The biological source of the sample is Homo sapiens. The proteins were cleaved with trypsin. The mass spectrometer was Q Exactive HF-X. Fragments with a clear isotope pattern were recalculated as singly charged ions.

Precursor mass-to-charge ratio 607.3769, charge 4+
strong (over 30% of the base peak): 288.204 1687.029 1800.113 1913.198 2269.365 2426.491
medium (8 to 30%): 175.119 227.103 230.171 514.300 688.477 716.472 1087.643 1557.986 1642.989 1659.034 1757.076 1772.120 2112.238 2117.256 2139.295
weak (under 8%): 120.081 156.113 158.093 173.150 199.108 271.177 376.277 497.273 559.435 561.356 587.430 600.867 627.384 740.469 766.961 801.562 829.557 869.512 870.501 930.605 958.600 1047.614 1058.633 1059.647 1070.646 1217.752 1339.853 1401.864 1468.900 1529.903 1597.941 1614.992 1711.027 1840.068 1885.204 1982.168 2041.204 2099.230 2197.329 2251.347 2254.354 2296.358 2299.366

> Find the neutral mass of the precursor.
(m/z − 1.00728) × 4 = 2425.478 Da.

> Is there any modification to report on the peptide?
Yes. To be listed: a TMT 6/10/11-plex tag on the N-terminus, a TMT 6/10/11-plex tag on K1 and a TMT 6/10/11-plex tag on K7.

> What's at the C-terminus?
Arginine (R).

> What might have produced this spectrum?
1) [+229.1629]-K[+229.1629]EIEELK[+229.1629]ELLPEIR [99%]

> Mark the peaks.
mz,ion
175.12,y1
288.20,y2
514.30,y4
627.38,y5
740.47,y6
869.51,y7
1339.85,y9
1468.90,y10
1597.94,y11
1711.03,y12
1840.07,y13
587.43,b1
716.47,b2
829.56,b3
958.60,b4
1087.64,b5
600.87,b6++
1557.99,b7
1687.03,b8
1800.11,b9
1913.20,b10
2139.30,b12
158.09,y1-NH3
271.18,y2-NH3
497.27,y4-NH3
559.44,a1
688.48,a2
801.56,a3
930.61,a4
1059.65,a5
1659.03,a8
1772.12,a9
1885.20,a10
2426.49,p
199.11,int(PE-CO)
227.10,int(PE)
230.17,intact tag